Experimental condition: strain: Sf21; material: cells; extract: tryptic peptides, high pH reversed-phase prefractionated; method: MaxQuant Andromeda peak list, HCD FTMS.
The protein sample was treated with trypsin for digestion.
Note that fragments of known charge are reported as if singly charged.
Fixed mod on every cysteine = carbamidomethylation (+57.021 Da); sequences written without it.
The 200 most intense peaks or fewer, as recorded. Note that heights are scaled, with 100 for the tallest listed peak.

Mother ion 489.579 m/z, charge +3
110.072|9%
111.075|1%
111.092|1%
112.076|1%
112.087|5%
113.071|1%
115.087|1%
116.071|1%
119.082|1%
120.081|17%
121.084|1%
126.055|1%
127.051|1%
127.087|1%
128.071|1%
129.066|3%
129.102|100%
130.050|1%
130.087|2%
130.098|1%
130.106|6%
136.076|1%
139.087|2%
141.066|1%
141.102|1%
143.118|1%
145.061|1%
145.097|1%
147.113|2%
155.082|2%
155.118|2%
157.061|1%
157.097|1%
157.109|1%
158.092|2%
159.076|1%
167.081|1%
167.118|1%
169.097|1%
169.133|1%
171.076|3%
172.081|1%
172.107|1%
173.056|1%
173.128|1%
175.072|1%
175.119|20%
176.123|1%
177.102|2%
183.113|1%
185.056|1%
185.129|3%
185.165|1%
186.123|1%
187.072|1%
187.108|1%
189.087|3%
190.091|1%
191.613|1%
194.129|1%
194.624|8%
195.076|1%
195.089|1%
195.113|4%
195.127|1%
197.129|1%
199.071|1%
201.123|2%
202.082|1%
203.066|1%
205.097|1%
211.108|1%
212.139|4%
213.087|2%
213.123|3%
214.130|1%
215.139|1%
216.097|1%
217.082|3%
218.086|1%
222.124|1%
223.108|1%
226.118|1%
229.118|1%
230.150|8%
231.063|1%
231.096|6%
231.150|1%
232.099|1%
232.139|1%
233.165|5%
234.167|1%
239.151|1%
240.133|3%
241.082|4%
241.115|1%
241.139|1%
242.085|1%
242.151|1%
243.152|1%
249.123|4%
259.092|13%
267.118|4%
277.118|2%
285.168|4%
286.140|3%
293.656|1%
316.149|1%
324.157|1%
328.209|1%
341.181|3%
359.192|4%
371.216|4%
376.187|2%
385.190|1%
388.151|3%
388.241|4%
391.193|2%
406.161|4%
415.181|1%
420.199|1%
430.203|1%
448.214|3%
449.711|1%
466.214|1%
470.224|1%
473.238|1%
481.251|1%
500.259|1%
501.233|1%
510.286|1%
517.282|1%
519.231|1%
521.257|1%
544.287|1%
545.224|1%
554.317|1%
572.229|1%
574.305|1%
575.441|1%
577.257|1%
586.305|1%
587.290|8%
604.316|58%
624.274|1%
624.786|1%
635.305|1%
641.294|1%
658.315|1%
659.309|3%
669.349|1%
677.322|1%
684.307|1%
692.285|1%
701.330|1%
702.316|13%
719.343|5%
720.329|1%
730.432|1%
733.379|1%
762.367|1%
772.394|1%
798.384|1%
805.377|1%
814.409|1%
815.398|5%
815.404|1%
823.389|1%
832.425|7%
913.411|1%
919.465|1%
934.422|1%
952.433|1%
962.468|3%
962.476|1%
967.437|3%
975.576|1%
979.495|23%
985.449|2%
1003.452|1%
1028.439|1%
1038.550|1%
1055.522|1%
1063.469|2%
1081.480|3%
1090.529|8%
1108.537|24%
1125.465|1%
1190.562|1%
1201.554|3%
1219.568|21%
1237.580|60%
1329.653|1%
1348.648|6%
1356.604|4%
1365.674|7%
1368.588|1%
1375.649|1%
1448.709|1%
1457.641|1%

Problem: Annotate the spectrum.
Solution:
- y1 +R, 175.119
- y3 +GR, 388.241
- y3^2, 194.624
- y4 +E, 517.282
- y5 +S, 604.316
- y6 +D, 719.343
- y7 +I, 832.425
- y8 +F, 979.495
- y9 +E, 1108.537
- y10 +E, 1237.580
- y11 +K, 1365.674
- b2 +TK, 230.150
- b3 +E, 359.192
- b5 +EF, 635.305
- y1-18, 157.109
- y1-17, 158.092
- y3-17, 371.216
- y4-17, 500.259
- y5-18, 586.305
- y5-17, 587.290
- y5-18^2, 293.656
- y6-18, 701.330
- y6-17, 702.316
- y7-18, 814.409
- y7-17, 815.398
- y8-17, 962.468
- y8-18^2, 481.251
- y9-18, 1090.529
- y10-18, 1219.568
- y11-17, 1348.648
- b2-18, 212.139
- b2-17, 213.123
- b3-18, 341.181
- b4-18, 470.224
- int. EG-28, 159.076
- int. DS-28, 175.072
- int. DS-18, 185.056
- int. EG, 187.072
- int. SE-28, 189.087
- int. SE-18, 199.071
- int. ID-28, 201.123
- int. DS, 203.066
- int. GR, 214.130
- int. SE, 217.082
- int. ID, 229.118
- int. EE-28, 231.096
- int. EE-18, 241.082
- int. EF-28, 249.123
- int. EE, 259.092
- int. EF, 277.118
- int. IDS, 316.149
- int. FID, 376.187
- int. EEF-18, 388.151
- int. EEF, 406.161
- int. SEGR, 430.203
- R-17 immonium, 112.087
- F immonium, 120.081
- F immonium M+1, 121.084
- y1 M+1, 176.123
- int. SE-28 M+1, 190.091
- int. SE M+1, 218.086
- b2 M+1, 231.150
- int. EE-28 M+1, 232.099
- int. EE-18 M+1, 242.085

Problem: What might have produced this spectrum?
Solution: TKEEFIDSEGRR
Posterior probability: 99%

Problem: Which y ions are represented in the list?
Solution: y1, y3, y4, y5, y6, y7, y8, y9, y10 and y11.

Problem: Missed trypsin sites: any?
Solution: The enzyme failed to cut after K2 and R11, giving a count of 2.

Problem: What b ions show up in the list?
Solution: b2, b3 and b5.